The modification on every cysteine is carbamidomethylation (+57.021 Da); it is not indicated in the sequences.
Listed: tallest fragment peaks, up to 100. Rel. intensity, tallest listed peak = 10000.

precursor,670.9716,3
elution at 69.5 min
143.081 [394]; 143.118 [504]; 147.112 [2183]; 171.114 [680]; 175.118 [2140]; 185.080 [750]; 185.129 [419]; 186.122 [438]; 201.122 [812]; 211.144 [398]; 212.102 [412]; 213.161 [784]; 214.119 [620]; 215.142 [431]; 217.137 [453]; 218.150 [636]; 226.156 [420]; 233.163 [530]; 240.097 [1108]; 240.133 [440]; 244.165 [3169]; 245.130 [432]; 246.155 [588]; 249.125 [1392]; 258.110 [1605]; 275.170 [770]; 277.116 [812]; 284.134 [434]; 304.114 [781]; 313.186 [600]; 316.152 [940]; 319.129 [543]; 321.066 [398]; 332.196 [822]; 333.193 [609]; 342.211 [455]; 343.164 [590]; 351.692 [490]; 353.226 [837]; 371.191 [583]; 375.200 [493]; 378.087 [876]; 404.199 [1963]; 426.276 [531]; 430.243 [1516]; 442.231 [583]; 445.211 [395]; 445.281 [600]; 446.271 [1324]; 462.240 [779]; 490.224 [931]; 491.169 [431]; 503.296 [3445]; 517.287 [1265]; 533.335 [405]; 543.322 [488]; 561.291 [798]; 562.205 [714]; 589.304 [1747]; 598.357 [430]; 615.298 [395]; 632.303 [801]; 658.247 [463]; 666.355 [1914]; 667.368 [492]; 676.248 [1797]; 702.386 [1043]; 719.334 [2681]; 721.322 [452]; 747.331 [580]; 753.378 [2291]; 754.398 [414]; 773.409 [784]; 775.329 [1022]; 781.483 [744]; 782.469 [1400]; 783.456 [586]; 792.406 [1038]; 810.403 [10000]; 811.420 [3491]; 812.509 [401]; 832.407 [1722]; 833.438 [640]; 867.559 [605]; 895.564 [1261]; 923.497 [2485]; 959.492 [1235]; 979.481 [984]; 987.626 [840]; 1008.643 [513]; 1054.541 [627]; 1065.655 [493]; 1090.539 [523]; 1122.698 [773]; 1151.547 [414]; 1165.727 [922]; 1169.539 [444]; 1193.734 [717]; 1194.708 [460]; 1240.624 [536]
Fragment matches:
ion	m/z
y1+	147.112
y2+	244.165
b2+	321.066
b3+	378.087
y3+	404.199
b4+	491.169
b5+	562.205
y5+	632.303
b7-H2O+	658.247
b7+	676.248
y6+	719.334
y7+	832.407
y8+	979.481
Call: CCGLAGGVEQFISDICPK
Probability correct: 0.99
Theoretical neutral mass: 2009.9009 Da
Mass error: -3.9 ppm
Matched intensity: 18%
Backbone bonds with an ion: 12 of 17
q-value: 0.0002
Species: Homo sapiens
Precursor neutral mass: 2009.893 Da
Specificity: one end was not made by the enzyme

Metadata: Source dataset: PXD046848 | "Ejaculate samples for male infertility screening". The sample analysed here came from Homo sapiens. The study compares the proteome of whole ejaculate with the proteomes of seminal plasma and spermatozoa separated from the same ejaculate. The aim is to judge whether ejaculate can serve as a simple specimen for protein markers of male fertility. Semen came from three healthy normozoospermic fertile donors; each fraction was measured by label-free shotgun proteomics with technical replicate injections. Recorded for this sample: material: seminal plasma; clinical group: healthy normozoospermic fertile. Proteins were digested with trypsin. MS used: Q Exactive HF.